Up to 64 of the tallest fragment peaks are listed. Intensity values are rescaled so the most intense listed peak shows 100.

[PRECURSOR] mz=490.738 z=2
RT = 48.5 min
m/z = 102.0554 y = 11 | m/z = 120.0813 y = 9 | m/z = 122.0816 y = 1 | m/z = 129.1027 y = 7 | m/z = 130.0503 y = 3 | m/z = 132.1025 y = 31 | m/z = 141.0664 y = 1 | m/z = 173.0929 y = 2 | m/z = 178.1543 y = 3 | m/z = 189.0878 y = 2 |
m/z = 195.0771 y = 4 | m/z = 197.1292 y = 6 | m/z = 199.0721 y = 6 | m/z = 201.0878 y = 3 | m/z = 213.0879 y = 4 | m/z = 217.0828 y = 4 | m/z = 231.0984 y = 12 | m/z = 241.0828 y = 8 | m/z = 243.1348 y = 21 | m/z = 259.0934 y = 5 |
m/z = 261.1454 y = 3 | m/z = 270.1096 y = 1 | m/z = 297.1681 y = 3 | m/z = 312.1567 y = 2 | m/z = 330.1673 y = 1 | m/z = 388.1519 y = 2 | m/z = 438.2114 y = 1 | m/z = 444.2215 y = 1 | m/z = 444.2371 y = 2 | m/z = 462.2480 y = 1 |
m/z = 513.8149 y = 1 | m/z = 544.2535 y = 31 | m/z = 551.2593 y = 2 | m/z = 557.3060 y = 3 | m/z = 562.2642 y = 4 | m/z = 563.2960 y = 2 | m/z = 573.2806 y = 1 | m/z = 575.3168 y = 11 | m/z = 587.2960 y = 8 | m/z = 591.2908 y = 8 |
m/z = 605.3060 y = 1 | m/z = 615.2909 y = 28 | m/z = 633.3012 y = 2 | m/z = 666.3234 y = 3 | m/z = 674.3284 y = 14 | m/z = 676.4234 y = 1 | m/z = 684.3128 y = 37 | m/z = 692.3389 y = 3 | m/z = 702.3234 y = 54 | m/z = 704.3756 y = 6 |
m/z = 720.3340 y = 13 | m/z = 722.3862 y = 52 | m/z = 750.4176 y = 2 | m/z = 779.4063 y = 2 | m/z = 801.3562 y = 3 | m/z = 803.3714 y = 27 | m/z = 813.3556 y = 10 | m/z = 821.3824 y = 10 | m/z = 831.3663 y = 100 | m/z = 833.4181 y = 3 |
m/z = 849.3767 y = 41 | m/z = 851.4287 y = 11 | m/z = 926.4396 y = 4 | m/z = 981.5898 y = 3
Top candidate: EEFRASEL (prob. 0.99)
Mods: none; Theoretical neutral mass: 979.4611 Da; Bond coverage: 7 of 7; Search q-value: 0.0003; Protein: RNA helicase aquarius (AQR, O60306); Protein positions: 1009-1016; Species: Homo sapiens; Precursor neutral mass: 979.461 Da
Peak annotations: 102.0554 a1; 120.0813 imm(F); 132.1025 y1; 189.0878 int SE-CO; 199.0721 int SE-H2O; 217.0828 int SE; 231.0984 a2; 241.0828 b2-H2O; 243.1348 y2-H2O; 259.0934 b2; 261.1454 y2; 330.1673 y3-H2O; 388.1519 b3-H2O; 444.2215 int RASE; 462.2480 int FRAS; 544.2535 b4-H2O; 557.3060 y5-H2O; 562.2642 b4; 575.3168 y5; 605.3060 a5; 615.2909 b5-H2O; 633.3012 b5; 692.3389 a6; 702.3234 b6-H2O; 704.3756 y6-H2O; 720.3340 b6; 722.3862 y6; 821.3824 a7; 831.3663 b7-H2O; 833.4181 y7-H2O; 849.3767 b7; 851.4287 y7

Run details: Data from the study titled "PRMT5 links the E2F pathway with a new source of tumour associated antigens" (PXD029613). In terms of species, the sample is from Homo sapiens. Recorded for this sample: strain: HCT116; material: colon cancer cells. Measurement was carried out with no protease digestion. Measurements were performed with Orbitrap Fusion Lumos as the instrument.